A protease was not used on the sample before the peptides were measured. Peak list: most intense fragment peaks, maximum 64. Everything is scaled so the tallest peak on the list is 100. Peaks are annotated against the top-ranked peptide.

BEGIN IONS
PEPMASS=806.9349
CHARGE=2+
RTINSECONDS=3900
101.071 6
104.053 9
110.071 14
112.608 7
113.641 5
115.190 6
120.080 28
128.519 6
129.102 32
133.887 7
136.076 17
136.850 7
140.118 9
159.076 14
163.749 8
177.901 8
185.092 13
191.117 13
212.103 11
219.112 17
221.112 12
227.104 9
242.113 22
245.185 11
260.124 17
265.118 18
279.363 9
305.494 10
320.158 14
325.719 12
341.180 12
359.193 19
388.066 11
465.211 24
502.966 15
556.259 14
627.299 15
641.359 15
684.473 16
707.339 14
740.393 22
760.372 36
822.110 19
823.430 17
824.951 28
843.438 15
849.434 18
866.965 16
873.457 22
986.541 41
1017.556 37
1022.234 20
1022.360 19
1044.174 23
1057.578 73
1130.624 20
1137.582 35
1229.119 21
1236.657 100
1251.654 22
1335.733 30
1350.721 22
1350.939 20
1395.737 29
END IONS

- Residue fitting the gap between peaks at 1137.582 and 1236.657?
  With a residue mass of 99.068, valine (V) matches the gap of 99.075.

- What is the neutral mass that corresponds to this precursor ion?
  Subtract 1.00728 from the m/z and multiply the result by 2: 1611.855 Da.

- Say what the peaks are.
  y2 = 221.11; y10 = 1017.56; y11 = 1130.62; b2 = 219.11; b3 = 320.16; b7 = 823.43; b10 = 1137.58; b11 = 1236.66; b12 = 1335.73; y3-H2O = 260.12; y4-H2O = 359.19; b4-H2O = 465.21; a2 = 191.12; Imm-F = 120.08; Imm-Y = 136.08

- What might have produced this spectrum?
  AFTYINLDKAVVGTT
Estimated confidence: 0.99
Probably co-isolated: SPEEIALLPRTSWN/2 at m/z 806.92, with b2 = 185.09; b5 = 556.26; b6 = 627.30; y6 = 760.37; y7 = 873.46; y8 = 986.54; y9 = 1057.58